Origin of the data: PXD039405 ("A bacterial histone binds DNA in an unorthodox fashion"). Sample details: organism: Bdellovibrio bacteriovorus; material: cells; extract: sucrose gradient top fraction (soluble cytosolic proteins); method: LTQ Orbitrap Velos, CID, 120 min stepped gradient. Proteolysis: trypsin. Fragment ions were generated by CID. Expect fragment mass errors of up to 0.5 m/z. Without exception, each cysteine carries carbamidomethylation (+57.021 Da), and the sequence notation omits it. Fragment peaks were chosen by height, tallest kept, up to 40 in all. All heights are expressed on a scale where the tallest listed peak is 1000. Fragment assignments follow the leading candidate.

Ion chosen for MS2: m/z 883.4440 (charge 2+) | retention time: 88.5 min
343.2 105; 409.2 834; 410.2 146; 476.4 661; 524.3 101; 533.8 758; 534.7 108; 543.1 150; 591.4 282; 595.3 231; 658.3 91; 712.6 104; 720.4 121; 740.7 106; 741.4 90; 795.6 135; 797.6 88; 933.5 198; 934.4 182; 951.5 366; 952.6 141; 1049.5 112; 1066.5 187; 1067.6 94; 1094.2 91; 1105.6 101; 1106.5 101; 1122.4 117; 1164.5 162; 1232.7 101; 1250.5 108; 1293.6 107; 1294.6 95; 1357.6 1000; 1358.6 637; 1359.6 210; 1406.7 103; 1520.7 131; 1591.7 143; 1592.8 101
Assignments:
1357.6,b(12)
409.2,y(3)
533.8,y(9)++
476.4,y(8)++
1358.6,b(12) isotope
951.5,y(8)
591.4,y(10)++
595.3,y(5)
933.5,y(8)-H2O
1066.5,y(9)
1164.5,y(10)-NH3
410.2,y(3) isotope
1591.7,b(14)
952.6,y(8) isotope
1520.7,b(13)
1049.5,y(9)-NH3
1293.6,y(11)-NH3
343.2,b(3)
712.6,y(12)++
1406.7,y(12)-NH3
524.3,y(4)
1592.8,b(14) isotope
1294.6,y(11)-NH3 isotope
1067.6,y(9) isotope
Top candidate: TQLLEDDSLRADYAR - 99%
PTMs: none
Theoretical neutral mass: 1764.8642 Da
Explained intensity: 78%
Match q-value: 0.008
Stretches of unproven order: T1-L3, L4-E5, S8-R10